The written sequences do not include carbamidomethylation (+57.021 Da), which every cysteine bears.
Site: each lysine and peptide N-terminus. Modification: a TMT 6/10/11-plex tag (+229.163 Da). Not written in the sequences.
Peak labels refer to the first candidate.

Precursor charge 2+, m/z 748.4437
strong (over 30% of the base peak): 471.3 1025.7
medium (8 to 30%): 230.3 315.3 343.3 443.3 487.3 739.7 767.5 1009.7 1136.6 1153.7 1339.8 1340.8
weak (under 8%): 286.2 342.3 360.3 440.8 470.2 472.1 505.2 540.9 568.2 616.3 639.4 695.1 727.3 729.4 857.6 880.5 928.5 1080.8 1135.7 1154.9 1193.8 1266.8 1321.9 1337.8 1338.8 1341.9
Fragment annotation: 286.2: y3-NH3, 315.3: a1, 343.3: b1, 443.3: a2, 470.2: y5-NH3, 471.3: b2, 472.1: b2 isotope, 487.3: y5, 616.3: y6, 639.4: b4, 729.4: y7, 739.7: parent-H2O^2, 767.5: b5, 857.6: y8, 880.5: b6, 928.5: y9, 1009.7: b7, 1025.7: y10, 1080.8: b8, 1135.7: y11-H2O, 1136.6: y11-NH3, 1153.7: y11, 1154.9: y11 isotope, 1193.8: b9, 1321.9: b11
Proposed peptide: LQPAQIEAIGAR (99%)
Chemical formula: C63[13C]4H115N18[15N]O19; Calculated mass: 1494.8721 Da; Intensity explained: 80%; Bond coverage: 10 of 11; From protein: Phosphoglycerate dehydrogenase (PAPYR_6384, A0ABQ8UHT1); Position in protein: 199-210; Precursor neutral mass: 1494.873 Da; Termini: one end was not made by the enzyme; Order not fixed by the main ion series: G10-A11

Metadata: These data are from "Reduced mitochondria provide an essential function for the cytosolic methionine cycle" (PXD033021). Derived from Paratrimastix pyriformis. Proteolytic enzyme: trypsin. Acquisition details: instrument Orbitrap Fusion, fragmentation CID. The fragment scans are low resolution (about ±0.5 m/z).